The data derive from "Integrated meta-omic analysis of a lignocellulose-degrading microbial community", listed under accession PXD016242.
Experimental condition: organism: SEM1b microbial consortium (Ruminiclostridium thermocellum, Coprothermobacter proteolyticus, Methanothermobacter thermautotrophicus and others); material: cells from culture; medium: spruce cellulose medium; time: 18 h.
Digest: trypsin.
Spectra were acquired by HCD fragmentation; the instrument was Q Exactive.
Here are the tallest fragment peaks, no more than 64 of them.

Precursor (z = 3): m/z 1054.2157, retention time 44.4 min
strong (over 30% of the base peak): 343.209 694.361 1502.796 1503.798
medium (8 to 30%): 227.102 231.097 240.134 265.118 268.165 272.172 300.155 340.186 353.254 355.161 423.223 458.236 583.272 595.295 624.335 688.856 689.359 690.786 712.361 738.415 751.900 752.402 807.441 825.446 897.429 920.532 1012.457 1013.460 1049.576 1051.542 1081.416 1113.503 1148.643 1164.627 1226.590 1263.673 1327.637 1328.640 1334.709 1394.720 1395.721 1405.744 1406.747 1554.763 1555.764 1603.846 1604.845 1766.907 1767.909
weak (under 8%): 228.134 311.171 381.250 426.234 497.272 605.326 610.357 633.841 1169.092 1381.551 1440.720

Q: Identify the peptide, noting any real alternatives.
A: IPGITGAGASPELTEYTPAADVELIVHDAPR
Confidence in the match: almost certain

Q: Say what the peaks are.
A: 272.172 y2 | 343.209 y3 | 458.236 y4 | 595.295 y5 | 694.361 y6 | 807.441 y7 | 920.532 y8 | 1049.576 y9 | 1148.643 y10 | 1263.673 y11 | 1334.709 y12 | 1405.744 y13 | 1502.796 y14 | 751.900 y14(2+) | 1603.846 y15 | 1766.907 y16 | 268.165 b3 | 381.250 b4 | 610.357 b7 | 738.415 b9 | 825.446 b10 | 1051.542 b12 | 1164.627 b13 | 1394.720 b15 | 353.254 a4 | 227.102 internal-PE | 231.097 internal-TE | 240.134 internal-PAA | 265.118 internal-YT | 340.186 internal-PEL | 355.161 internal-PAAD | 426.234 internal-PGITG | 497.272 internal-PGITGA | 583.272 internal-PAADVE | 752.402 y14(2+) isotope | 1395.721 b15 isotope | 1406.747 y13 isotope | 1503.798 y14 isotope | 1604.845 y15 isotope | 1767.909 y16 isotope

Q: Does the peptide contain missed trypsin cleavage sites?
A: None were missed.

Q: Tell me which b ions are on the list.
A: b3, b4, b7, b9, b10, b12, b13 and b15.

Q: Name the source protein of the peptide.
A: UPF0284 protein MTH_1426 (MTH_1426, O27477, Methanothermobacter thermautotrophicus), residues 38 to 68.